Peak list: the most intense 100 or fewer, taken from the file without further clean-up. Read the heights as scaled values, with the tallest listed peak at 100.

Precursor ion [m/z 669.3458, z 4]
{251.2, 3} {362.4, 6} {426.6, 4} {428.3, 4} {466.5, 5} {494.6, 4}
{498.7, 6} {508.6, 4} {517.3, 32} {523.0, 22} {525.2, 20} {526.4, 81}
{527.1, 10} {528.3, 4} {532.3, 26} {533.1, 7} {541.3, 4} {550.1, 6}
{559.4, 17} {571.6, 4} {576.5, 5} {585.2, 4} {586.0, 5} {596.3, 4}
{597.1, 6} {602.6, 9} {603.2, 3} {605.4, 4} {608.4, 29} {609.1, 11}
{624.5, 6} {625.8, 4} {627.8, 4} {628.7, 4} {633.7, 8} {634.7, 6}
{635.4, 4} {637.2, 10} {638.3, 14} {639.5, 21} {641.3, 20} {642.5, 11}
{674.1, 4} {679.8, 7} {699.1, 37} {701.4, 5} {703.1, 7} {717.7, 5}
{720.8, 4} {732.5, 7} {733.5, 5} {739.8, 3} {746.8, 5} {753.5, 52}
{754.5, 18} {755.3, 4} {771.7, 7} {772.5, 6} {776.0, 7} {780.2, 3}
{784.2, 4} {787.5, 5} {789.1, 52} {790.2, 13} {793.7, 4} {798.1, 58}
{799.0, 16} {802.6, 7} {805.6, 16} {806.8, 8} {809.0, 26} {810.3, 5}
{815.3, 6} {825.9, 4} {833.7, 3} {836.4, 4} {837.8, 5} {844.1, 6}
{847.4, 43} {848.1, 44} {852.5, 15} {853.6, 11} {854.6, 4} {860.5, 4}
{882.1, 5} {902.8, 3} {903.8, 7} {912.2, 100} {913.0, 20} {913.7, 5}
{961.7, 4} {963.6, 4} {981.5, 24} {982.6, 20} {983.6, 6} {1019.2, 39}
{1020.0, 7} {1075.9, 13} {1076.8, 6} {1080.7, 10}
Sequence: IHAREIFDSRGNPTVEVDLYTNK - 0.99
Chemical formula: C117H184N34O38
Theoretical neutral mass: 2673.3511 Da
Precursor mass error: +1.1 ppm
Intensity explained: 45%
Bond coverage: 9 of 22
Precursor neutral mass: 2673.354 Da
Marked peaks: 251.2 = b2 | 525.2 = y4 | 608.4 = b16^3 | 638.3 = y5 | 699.1 = b12^2 | 753.5 = y6 | 754.5 = y6 M+1 | 789.1 = b14-H2O^2 | 798.1 = b14^2 | 805.6 = b21^3 | 809.0 = y21^3 | 847.4 = b15^2 or y15^2 | 852.5 = y7 | 912.2 = b16^2 | 981.5 = y8 | 1019.2 = b18^2 | 1075.9 = b19^2 | 1080.7 = y9

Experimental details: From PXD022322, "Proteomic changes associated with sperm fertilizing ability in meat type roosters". Origin (species): Gallus gallus. Recorded for this sample: material: spermatozoa. The sample was digested using trypsin. The data come from LTQ Orbitrap Velos. Fragment m/z values are accurate only to about 0.5.